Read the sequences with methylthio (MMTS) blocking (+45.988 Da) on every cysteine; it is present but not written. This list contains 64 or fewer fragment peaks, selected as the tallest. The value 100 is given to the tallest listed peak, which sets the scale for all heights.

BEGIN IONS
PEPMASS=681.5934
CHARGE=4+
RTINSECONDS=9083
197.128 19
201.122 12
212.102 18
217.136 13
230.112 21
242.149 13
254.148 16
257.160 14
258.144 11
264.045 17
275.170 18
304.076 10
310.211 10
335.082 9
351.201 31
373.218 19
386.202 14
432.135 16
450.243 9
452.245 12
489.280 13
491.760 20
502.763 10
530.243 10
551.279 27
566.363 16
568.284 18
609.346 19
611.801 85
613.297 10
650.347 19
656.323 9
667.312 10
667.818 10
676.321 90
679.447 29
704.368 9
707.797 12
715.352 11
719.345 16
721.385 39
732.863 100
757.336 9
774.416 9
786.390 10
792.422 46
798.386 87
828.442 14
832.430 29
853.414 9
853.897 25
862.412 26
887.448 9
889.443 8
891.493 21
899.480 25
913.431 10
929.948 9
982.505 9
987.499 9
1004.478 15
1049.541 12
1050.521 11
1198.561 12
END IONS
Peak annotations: 197.13 (int(PV)), 212.10 (int(NP)), 230.11 (int(TQ)), 242.15 (b3+), 257.16 (int(AGK)), 275.17 (b6-NH3++), 310.21 (int(PVI)), 373.22 (y3+), 450.24 (b9++), 452.25 (y7++), 491.76 (b10-H2O++), 502.76 (y8++), 530.24 (int(PVICA)), 566.36 (b6+), 568.28 (y9++), 609.35 (y5-NH3+), 611.80 (y10++), 667.31 (y11-H2O++), 667.82 (y11-H2O++ 13C), 676.32 (y11++), 679.45 (b7+), 732.86 (y12++), 798.39 (y13++), 828.44 (b8+), 853.41 (y14-H2O++), 853.90 (y14-NH3++), 862.41 (y14++), 899.48 (b9+), 987.50 (y8-NH3+)
Rank 1: LAGKPVICATQMLESMTYNPRPTR (prob. 0.99)
Formula: C116H195N33O34S4; Calculated monoisotopic mass: 2722.3427 Da; Precursor mass error: +0.7 ppm; Explained intensity: 59%; Cleavages seen: 14 of 23; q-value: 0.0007; Protein: Pyruvate kinase 1 (CDC19, P00549); Species: Saccharomyces cerevisiae; Precursor neutral mass: 2722.344 Da

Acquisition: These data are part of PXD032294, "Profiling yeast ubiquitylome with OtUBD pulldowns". Sampled organism(s): Saccharomyces cerevisiae. Conditions of this sample: material: whole cell lysate, affinity pulldown eluate; medium: YPD; time: mid-exponential phase. Proteins were digested with trypsin. Instrument for these spectra: Q Exactive.